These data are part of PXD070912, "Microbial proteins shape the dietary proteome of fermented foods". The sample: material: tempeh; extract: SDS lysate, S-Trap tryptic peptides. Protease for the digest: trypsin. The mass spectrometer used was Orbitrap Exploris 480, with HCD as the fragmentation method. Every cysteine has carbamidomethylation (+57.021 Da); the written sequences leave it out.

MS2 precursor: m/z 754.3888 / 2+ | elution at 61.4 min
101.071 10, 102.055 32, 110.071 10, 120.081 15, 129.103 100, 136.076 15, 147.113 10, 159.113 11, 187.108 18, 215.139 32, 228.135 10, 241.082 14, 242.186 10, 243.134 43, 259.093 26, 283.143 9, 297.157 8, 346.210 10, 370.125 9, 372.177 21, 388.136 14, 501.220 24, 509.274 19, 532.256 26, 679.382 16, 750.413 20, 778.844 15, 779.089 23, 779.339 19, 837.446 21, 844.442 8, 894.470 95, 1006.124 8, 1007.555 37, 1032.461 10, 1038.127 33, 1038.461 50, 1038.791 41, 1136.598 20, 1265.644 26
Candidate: IEEELGSAAVYAGAK
Assignment confidence: very strong, 99%
Next best: none close
Mods: none
Calculated monoisotopic mass: 1506.7566 Da
Matched intensity: 64%
Backbone bonds with an ion: 10 of 14
Observed mass: 1506.763 Da
Order not fixed by the main ion series: I1-E2, A9-V10, A12-A14
Fragment ions: y1 +K 147.113, y4 +AGA 346.210, y5 +Y 509.274, y7 +AV 679.382, y8 +A 750.413, y9 +S 837.446, y10 +G 894.470, y11 +L 1007.555, y12 +E 1136.598, y13 +E 1265.644, b2 +IE 243.134, b3 +E 372.177, b4 +E 501.220, y1-H2O 129.103, a2 215.139, int EE-H2O 241.082, int EE 259.093, int EEE-H2O 370.125, int EEE 388.136, immonium E 102.055, immonium Y 136.076